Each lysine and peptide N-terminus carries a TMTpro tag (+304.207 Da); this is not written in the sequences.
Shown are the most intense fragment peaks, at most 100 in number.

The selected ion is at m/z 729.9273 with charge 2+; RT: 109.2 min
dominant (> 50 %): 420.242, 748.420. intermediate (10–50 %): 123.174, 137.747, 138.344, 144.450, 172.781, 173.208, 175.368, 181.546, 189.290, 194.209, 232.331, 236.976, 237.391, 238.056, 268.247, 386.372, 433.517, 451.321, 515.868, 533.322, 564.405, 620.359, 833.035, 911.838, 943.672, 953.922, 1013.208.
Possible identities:
  DLSQM[Oxidation]LK (90%)
  DLSQM[Oxidation]IK (10%)
These differ only by I and L, which have the same mass.
Error: -0.6 ppm
Share of listed intensity explained: 30%
Precursor neutral mass: 1457.840 Da
Marked peaks for the leading candidate: 420.242 b1; 451.321 y1; 533.322 b2; 564.405 y2; 620.359 b3; 748.420 b4

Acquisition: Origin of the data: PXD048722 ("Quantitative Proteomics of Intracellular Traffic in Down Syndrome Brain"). Material from Mus musculus was analysed. The study asks whether chronic fluoxetine treatment in young adulthood changes the synaptic proteome of the cerebral cortex in the Ts65Dn Down syndrome mouse model compared with euploid littermates. Male trisomic and euploid mice received fluoxetine or water from 28 to 88 days of age (4 per group), and synaptic fractions were compared by multiplexed quantitative proteomics. Conditions of this sample: strain: Ts65Dn x B6C3F1 offspring; material: cerebral cortex synaptic fraction; extract: Triton-insoluble synaptic fraction. Digest: trypsin. Measurements were performed with Orbitrap Fusion as the instrument.